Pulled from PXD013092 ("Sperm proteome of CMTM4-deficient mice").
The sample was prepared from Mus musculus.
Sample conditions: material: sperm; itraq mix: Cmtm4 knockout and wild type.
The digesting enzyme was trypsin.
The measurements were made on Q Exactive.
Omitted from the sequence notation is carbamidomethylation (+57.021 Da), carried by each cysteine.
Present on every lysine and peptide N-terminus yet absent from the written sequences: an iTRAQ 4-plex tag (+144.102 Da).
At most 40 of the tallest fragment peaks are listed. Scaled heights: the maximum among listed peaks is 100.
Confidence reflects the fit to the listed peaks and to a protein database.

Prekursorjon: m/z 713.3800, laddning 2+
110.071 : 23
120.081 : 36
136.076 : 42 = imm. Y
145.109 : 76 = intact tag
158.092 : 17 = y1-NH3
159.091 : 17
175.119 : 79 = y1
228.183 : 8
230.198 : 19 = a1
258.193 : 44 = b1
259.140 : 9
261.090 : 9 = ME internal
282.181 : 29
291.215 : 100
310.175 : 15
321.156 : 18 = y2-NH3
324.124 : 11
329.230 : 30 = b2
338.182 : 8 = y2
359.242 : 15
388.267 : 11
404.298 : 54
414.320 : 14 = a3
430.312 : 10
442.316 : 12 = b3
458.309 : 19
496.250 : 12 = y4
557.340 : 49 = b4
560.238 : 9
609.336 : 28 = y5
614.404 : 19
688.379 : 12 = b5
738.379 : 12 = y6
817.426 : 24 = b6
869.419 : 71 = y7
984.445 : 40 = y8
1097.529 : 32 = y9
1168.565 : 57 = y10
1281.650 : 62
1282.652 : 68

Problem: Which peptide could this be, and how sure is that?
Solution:
1) LALDMEISAYR	very strong

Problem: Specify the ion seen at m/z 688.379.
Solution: Ion: b5. m/z: 688.379. Corresponds to the first 5 residues (LALDM), charge 1+.

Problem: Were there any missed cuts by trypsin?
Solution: No, none.

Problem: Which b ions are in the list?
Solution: b1, b2, b3, b4, b5 and b6.